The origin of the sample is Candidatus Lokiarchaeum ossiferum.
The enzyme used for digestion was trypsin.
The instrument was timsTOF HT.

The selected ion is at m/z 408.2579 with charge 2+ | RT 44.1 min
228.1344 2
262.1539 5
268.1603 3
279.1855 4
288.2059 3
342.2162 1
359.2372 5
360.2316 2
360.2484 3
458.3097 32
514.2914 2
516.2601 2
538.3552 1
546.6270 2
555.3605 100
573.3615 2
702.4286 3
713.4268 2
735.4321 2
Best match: LFPVALR
Confidence: very high
PTMs: none
Theoretical neutral mass: 814.5065 Da
Precursor mass error: -6.4 ppm
Matched intensity: 81%
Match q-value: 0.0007
Precursor neutral mass: 814.501 Da
Stretches of unproven order: L6-R7
Marked peaks:
288.2059 → y2+
342.2162 → y3-NH3+
359.2372 → y3+
458.3097 → y4+
555.3605 → y5+
702.4286 → y6+